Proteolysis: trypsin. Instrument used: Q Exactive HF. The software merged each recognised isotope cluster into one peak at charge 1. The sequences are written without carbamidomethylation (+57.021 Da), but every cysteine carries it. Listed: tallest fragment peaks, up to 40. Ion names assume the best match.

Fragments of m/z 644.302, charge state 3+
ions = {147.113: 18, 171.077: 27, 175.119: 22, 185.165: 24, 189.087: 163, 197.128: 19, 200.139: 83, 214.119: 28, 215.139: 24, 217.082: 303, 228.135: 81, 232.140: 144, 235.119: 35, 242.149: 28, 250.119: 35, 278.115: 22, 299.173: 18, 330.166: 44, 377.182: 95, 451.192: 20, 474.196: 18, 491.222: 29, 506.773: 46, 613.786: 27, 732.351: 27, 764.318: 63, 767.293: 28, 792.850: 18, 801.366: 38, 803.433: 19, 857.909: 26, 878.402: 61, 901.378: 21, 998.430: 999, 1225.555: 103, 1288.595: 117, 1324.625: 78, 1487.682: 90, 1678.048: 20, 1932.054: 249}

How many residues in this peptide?
17 residues.

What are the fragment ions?
175.12: y1
232.14: y2
764.32: y7
901.38: y8
451.19: y8(2+)
998.43: y9
1225.56: y11
1324.63: y12
1487.68: y13
801.37: y14(2+)
857.91: y15(2+)
217.08: b2
330.17: b3
792.85: y14-NH3(2+)
189.09: a2
200.14: internal LN-CO
214.12: internal VN
228.14: internal LN
235.12: internal PH
250.12: internal NY-CO
278.12: internal NY
377.18: internal NYV
491.22: internal NYVN

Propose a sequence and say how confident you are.
1. SELNYVNIPHSNSEDGR (prob. 0.99)